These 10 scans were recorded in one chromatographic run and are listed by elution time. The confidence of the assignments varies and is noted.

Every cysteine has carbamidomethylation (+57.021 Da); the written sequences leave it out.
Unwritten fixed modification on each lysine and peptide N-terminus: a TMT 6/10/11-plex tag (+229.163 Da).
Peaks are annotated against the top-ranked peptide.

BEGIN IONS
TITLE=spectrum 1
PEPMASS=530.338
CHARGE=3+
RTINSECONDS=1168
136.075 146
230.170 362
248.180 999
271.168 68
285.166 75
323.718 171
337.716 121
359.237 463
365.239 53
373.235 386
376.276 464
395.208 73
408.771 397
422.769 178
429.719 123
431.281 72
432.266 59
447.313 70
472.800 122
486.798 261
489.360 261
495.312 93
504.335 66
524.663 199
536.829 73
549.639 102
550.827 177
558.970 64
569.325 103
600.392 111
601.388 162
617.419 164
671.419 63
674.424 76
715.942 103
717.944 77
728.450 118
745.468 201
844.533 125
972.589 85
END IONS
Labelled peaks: 376.276 [y1], 230.170 [intact tag], 489.360 [y2], 486.798 [b4²⁺], 524.663 [prec-NH3³⁺], 422.769 [b3²⁺], 550.827 [b5²⁺], 617.419 [y3], 844.533 [b3], 728.450 [y4-NH3], 600.392 [y3-NH3], 972.589 [b4]
Peptide candidates:
  KEQQQIK (65%)
  other (35%)
Precursor neutral mass: 1587.992 Da

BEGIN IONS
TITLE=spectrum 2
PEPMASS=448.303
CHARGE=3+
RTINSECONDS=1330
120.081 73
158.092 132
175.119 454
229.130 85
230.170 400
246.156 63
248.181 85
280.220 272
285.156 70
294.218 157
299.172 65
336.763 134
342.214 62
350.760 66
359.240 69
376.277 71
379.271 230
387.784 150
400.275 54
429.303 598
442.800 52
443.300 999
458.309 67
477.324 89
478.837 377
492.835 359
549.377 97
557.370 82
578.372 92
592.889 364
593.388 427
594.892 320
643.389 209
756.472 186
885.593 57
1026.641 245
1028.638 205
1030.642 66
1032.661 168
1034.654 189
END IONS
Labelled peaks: 443.300 [b4²⁺], 175.119 [y1], 230.170 [intact tag], 492.835 [b5²⁺], 379.271 [b3²⁺], 643.389 [y6], 756.472 [y7], 294.218 [b1²⁺], 158.092 [y1-NH3], 549.377 [b6²⁺], 229.130 [y2-NH3], 285.156 [int GQV], 359.240 [y3], 458.309 [y4], 350.760 [b2²⁺], 299.172 [int IGQ], 246.156 [y2], 342.214 [y3-NH3], 885.593 [b4]
Peptide candidates:
  KIGQVLAR (99%)
Share of listed intensity explained: 48%
Precursor neutral mass: 1341.887 Da

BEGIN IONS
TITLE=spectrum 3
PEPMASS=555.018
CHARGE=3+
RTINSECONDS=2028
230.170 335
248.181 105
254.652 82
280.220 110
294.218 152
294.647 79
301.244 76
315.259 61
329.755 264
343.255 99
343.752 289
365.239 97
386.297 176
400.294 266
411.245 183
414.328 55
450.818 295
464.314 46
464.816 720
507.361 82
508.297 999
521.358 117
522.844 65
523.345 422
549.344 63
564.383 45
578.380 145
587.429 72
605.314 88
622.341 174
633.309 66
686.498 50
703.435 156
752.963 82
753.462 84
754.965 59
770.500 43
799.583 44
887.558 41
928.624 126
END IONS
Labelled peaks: 464.816 [b4²⁺], 230.170 [intact tag], 400.294 [b3²⁺], 622.341 [y3], 928.624 [b4], 521.358 [b5²⁺], 343.255 [b1], 605.314 [y3-NH3], 549.344 [prec-NH3³⁺], 315.259 [a1], 414.328 [a2], 799.583 [b3]
Peptide candidates:
  IVKEIMDK (30%)
  other (70%)
Precursor neutral mass: 1662.032 Da

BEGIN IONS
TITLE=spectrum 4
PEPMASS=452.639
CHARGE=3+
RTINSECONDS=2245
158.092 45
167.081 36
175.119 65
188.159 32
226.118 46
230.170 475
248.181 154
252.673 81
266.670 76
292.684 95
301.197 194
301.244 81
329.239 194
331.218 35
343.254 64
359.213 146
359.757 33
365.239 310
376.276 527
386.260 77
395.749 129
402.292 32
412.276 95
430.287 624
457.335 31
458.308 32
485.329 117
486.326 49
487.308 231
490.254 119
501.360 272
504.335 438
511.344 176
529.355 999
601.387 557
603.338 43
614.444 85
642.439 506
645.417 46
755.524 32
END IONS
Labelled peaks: 529.355 [b3], 430.287 [b2], 601.387 [y3], 376.276 [y1], 642.439 [b4], 230.170 [intact tag], 504.335 [y2], 501.360 [a3], 487.308 [y2-NH3], 329.239 [b1], 301.197 [y3²⁺], 511.344 [b3-H2O], 412.276 [b2-H2O], 292.684 [y3-NH3²⁺], 614.444 [a4], 252.673 [y2²⁺], 301.244 [a1], 486.326 [y2-H2O], 226.118 [int PQ], 755.524 [b5], 402.292 [a2]
Peptide candidates:
  VTVILPQK (99%)
Share of listed intensity explained: 78%
Precursor neutral mass: 1354.895 Da

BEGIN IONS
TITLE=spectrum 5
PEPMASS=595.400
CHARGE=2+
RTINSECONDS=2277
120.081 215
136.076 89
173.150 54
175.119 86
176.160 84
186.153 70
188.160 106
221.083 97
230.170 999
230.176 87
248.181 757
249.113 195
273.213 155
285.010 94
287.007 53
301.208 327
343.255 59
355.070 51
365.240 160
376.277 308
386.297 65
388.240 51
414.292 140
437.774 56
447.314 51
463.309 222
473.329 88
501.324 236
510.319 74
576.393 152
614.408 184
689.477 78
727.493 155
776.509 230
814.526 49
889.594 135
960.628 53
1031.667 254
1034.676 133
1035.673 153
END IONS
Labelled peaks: 230.170 [intact tag], 301.208 [b1], 376.277 [y1], 501.324 [b3], 776.509 [y5], 463.309 [y2], 614.408 [b4], 273.213 [a1], 727.493 [b5], 576.393 [y3], 414.292 [b2], 889.594 [y6], 473.329 [a3], 689.477 [y4], 386.297 [a2], 814.526 [b6]
Peptide candidates:
  AISLLSK (90%)
Share of listed intensity explained: 53%
Precursor neutral mass: 1188.785 Da

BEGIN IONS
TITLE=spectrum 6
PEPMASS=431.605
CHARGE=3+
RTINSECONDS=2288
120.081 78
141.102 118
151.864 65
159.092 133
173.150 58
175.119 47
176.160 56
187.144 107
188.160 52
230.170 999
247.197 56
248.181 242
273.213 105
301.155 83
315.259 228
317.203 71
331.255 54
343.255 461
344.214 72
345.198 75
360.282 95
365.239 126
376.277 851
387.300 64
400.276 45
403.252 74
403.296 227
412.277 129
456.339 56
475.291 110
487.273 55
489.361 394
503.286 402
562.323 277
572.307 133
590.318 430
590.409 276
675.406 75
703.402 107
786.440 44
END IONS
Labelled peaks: 230.170 [intact tag], 376.277 [y1], 343.255 [b1], 590.318 [b3], 503.286 [b2], 489.361 [y2], 562.323 [a3], 590.409 [y3], 315.259 [a1], 572.307 [b3-H2O], 475.291 [a2], 703.402 [b4], 675.406 [a4], 786.440 [b5-H2O]
Peptide candidates:
  LCSLTLK (90%)
Share of listed intensity explained: 67%
Precursor neutral mass: 1291.793 Da

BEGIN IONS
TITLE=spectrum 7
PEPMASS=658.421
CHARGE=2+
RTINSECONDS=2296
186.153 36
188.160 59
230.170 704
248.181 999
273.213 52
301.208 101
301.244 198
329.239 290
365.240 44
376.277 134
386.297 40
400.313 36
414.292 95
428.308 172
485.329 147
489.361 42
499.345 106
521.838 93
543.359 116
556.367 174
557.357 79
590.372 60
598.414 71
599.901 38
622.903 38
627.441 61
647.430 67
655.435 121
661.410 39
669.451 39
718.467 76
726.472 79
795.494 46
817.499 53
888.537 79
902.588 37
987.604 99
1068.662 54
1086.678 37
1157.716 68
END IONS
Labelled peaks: 230.170 [intact tag], 329.239 [b1], 301.244 [a1], 428.308 [b2], 376.277 [y1], 655.435 [b4], 987.604 [y7], 726.472 [b5], 888.537 [y6], 627.441 [a4], 590.372 [y3], 661.410 [y4], 400.313 [a2]
Peptide candidates:
  VVNLAVDK (60%)
  other (40%)
Precursor neutral mass: 1314.827 Da

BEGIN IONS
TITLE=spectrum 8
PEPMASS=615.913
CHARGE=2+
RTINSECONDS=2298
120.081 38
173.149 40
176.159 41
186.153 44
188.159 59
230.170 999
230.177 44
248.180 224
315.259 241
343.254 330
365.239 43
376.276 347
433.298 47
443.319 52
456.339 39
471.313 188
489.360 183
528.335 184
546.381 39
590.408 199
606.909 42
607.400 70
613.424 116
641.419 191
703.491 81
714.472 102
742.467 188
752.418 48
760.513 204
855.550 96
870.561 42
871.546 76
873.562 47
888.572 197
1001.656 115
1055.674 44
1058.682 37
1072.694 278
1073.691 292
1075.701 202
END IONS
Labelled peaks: 230.170 [intact tag], 376.276 [y1], 343.254 [b1], 315.259 [a1], 760.513 [y5], 590.408 [y3], 888.572 [y6], 641.419 [b4], 742.467 [b5], 471.313 [b2], 528.335 [b3], 489.360 [y2], 613.424 [a4], 714.472 [a5], 855.550 [b6], 703.491 [y4], 871.546 [y6-NH3], 607.400 [prec-NH3²⁺], 443.319 [a2], 606.909 [prec-H2O²⁺], 870.561 [y6-H2O]
Peptide candidates:
  LQGLTLK (90%)
Share of listed intensity explained: 71%
Precursor neutral mass: 1229.811 Da

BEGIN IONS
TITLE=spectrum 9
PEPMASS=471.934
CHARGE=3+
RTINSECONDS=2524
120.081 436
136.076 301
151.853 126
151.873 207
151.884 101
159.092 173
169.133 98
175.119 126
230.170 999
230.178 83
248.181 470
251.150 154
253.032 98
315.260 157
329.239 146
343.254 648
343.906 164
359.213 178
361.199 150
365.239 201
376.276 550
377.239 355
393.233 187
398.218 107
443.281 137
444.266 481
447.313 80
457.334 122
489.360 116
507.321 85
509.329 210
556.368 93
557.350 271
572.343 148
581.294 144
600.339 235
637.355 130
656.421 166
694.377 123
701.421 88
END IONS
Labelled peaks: 230.170 [intact tag], 444.266 [b2], 557.350 [b3], 159.092 [W immonium], 656.421 [b4], 361.199 [y2], 329.239 [b1], 581.294 [y4-CH4SO], 175.119 [y1], 694.377 [y5-CH4SO]
Peptide candidates:
  VDLVLM(ox)HWR (75%)
  other (25%)
Precursor neutral mass: 1412.780 Da

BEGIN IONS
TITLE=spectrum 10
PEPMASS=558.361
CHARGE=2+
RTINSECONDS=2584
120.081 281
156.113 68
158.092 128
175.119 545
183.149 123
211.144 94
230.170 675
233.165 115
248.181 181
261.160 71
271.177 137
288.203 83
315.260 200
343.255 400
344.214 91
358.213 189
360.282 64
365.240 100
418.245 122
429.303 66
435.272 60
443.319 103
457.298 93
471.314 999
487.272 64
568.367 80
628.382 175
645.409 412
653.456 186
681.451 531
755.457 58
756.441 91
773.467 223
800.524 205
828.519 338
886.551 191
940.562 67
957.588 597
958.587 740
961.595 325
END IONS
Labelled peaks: 471.314 [b2], 230.170 [intact tag], 175.119 [y1], 681.451 [b4], 645.409 [y5], 343.255 [b1], 828.519 [b5], 120.081 [F immonium], 773.467 [y6], 800.524 [a5], 315.260 [a1], 358.213 [int PLF], 653.456 [a4], 628.382 [y5-NH3], 271.177 [y2-NH3], 158.092 [y1-NH3], 183.149 [int PL-CO], 418.245 [y3-NH3], 233.165 [int LF-CO], 443.319 [a2], 211.144 [int PL], 756.441 [y6-NH3], 288.203 [y2], 568.367 [b3], 261.160 [int LF], 435.272 [y3]
Peptide candidates:
  LQPLFLR (99%)
Share of listed intensity explained: 71%
Precursor neutral mass: 1114.707 Da

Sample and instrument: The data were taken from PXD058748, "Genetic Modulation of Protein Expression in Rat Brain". Sampled organism(s): Rattus norvegicus. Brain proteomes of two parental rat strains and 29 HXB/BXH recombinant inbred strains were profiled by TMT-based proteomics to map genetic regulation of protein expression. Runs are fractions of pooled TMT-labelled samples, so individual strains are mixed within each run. The sample: material: whole brain. The enzyme used for digestion was trypsin. The instrument was Orbitrap Fusion, and the fragmentation method was HCD.